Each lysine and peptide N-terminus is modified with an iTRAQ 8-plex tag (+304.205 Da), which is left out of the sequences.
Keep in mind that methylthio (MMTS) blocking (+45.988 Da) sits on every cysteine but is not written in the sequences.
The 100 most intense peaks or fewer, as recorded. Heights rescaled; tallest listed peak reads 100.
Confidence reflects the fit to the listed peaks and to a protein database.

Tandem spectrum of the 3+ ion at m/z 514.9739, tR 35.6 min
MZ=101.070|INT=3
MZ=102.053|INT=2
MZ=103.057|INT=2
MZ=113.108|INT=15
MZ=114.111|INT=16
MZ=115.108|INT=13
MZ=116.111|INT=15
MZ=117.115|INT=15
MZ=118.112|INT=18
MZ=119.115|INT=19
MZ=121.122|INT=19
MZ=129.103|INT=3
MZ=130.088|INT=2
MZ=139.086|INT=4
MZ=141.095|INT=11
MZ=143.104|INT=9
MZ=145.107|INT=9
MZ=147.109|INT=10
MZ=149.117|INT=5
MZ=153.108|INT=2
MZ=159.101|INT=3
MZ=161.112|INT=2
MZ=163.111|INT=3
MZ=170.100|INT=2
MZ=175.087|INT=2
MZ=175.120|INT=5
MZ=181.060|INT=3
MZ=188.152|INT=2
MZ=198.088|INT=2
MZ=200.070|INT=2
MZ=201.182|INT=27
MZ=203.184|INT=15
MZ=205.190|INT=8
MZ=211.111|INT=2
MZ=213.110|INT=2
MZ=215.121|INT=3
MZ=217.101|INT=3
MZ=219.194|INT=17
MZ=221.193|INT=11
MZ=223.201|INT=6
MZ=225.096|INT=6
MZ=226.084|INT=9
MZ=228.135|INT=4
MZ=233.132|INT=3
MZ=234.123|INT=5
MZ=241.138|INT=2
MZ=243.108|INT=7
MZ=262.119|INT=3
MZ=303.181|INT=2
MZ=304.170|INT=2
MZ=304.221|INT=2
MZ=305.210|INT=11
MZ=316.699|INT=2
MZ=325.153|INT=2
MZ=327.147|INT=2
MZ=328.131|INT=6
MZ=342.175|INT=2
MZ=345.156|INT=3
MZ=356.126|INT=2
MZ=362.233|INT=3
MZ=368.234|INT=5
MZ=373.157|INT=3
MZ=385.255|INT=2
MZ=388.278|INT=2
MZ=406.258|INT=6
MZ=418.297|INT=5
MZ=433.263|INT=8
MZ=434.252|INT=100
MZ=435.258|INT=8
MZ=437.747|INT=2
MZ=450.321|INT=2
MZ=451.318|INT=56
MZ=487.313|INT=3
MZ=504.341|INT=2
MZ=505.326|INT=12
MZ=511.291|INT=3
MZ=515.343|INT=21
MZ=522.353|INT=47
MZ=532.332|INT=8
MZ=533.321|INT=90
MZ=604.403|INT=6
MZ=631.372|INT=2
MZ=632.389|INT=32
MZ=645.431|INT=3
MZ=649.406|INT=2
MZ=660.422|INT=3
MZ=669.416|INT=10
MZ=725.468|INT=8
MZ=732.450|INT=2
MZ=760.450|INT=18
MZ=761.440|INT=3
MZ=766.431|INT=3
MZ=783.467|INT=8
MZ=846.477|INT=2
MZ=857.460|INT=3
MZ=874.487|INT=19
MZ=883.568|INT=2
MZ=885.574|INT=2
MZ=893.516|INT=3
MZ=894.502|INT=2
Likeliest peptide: EVVQNFAK
Probability correct: 99%
Modifications: only the fixed ones; Calculated monoisotopic mass: 1541.9027 Da; Precursor mass error: -1.8 ppm; Share of listed intensity explained: 65%; Cleavages seen: 7 of 7; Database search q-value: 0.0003; From protein: Coactosin-like protein (COTL1, Q14019); Species: Homo sapiens; Precursor neutral mass: 1541.900 Da; Order not fixed by the main ion series: none
Assigned peaks: 101.07 (immonium Q) | 102.05 (immonium E) | 113.11 (reporter ion) | 114.11 (reporter ion) | 115.11 (reporter ion) | 116.11 (reporter ion) | 117.12 (reporter ion) | 118.11 (reporter ion) | 119.12 (reporter ion) | 121.12 (reporter ion) | 228.14 (VQ internal) | 234.12 (NF-CO internal) | 243.11 (QN internal) | 262.12 (NF internal) | 305.21 (whole tag) | 342.18 (VQN internal) | 406.26 (a1+) | 434.25 (b1+) | 435.26 (b1+ 13C) | 451.32 (y1+) | 504.34 (y2-H2O+) | 505.33 (a2+) | 522.35 (y2+) | 533.32 (b2+) | 604.40 (a3+) | 632.39 (b3+) | 669.42 (y3+) | 732.45 (a4+) | 760.45 (b4+) | 766.43 (y4-NH3+) | 783.47 (y4+) | 857.46 (b5-NH3+) | 874.49 (b5+) | 894.50 (y5-NH3+)

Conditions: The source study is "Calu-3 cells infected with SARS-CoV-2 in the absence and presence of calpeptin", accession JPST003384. Species: Homo sapiens. Sample details: strain: Calu-3; material: cells. Digested with trypsin. Instrument = TripleTOF 5600.